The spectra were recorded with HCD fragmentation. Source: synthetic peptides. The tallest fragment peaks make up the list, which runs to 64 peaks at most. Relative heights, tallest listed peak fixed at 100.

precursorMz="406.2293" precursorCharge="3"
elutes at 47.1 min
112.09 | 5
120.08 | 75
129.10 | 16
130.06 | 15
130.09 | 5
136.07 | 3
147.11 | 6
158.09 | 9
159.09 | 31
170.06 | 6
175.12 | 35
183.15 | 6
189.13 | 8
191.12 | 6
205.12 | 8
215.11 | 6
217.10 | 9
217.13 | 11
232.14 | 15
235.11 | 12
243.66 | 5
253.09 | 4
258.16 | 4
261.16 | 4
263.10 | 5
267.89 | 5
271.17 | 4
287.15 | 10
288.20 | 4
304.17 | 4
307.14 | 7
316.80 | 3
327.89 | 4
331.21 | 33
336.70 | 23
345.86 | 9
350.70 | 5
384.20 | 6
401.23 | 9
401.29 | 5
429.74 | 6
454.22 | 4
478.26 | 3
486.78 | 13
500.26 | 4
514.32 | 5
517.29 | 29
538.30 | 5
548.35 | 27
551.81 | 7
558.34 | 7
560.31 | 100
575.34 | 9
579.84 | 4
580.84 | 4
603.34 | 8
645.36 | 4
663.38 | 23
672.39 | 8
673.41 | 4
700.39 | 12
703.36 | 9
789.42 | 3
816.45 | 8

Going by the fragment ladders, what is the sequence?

The precursor's neutral mass is 1215.666 Da, given m/z 406.2293 and charge 3+.

Starting from water plus a proton (19.018), the y series reads from the C-terminus:
y1 175.12: +156.10 = R
y2 232.14: +57.02 = G
y3 331.21: +99.07 = V
y4 517.29: +186.08 = W
y5 703.36: +186.07 = W
y6 816.45: +113.09 = L/I
Subtract the last y ion from the whole peptide (MH+): 400.22 = a gap that this step does not resolve

b-ion series, N-terminus onward, starting at 1.007 (a proton):
b? 401.23: +400.22 = a gap that this step does not resolve
b? 514.32: +113.09 = L/I
b? 700.39: +186.07 = W

Reading, N- to C-terminus: <400.22>LWWVGR (unresolved stretches are given as masses). Each L may be isoleucine.

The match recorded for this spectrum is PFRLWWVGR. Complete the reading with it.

PFR weighs 400.222, for the gap of 400.22.
Total: 1215.667 Da calculated, 1215.666 Da from the precursor.

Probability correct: 0.99
Peak labels: {"112.09": "immonium R-17", "120.08": "immonium F", "158.09": "y1-17", "159.09": "immonium W", "175.12": "y1", "215.11": "y2-17", "217.13": "a2", "232.14": "y2", "304.17": "internal FR", "331.21": "y3", "350.70": "b5(2+)", "384.20": "b3-17", "401.23": "b3", "478.26": "y7-17(2+)", "486.78": "y7(2+)", "500.26": "y4-17", "514.32": "b4", "517.29": "y4", "560.31": "y8(2+)", "603.34": "internal FRLW", "700.39": "b5", "703.36": "y5", "816.45": "y6"}